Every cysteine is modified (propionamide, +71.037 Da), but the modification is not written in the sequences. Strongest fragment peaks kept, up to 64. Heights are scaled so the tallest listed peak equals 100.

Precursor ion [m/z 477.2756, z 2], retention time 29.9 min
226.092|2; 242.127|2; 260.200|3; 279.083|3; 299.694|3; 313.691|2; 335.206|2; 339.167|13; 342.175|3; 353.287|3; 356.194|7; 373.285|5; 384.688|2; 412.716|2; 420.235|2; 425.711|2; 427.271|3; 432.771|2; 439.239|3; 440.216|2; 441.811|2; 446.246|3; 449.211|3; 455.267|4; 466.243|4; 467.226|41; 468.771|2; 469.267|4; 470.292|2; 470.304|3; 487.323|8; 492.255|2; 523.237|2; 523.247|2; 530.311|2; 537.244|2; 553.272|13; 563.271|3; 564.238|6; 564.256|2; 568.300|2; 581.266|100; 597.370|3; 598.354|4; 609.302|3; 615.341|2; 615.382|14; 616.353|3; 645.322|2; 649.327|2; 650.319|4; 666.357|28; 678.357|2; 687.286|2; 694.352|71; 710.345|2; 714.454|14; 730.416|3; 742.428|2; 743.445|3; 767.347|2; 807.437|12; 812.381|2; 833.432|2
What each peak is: 581.266 is b5 | 694.352 is b6 | 467.226 is b4 | 666.357 is a6 | 714.454 is y6 | 615.382 is y5 | 553.272 is a5 | 339.167 is b3 | 807.437 is b7 | 487.323 is y4 | 356.194 is int. QNL | 564.238 is b5-NH3 | 373.285 is y3 | 598.354 is y5-NH3 | 342.175 is int. VQN | 449.211 is b4-H2O | 260.200 is y2
Putative IDs:
#1 QE[Dehydrated]VQNLIK	0.90
Modified residues: dehydration on E2
Chemical formula: C42H72N12O13
Theoretical neutral mass: 952.5342 Da
Mass error: +2.6 ppm
Explained intensity: 76%
Backbone bonds with an ion: 6 of 7
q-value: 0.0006
From protein: Dihydropyrimidinase-related protein 3 (DPYSL3, Q14195)
Position in protein: 150-157
Taxon: Homo sapiens
Residues the ladder does not order: Q1-E2

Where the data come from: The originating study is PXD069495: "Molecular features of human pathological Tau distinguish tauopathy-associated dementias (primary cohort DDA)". Source species: Homo sapiens. Experimental condition: material: cerebral cortex; clinical group: chronic traumatic encephalopathy; extract: sarkosyl-insoluble fraction. For digestion, trypsin was used. Recorded on timsTOF Pro.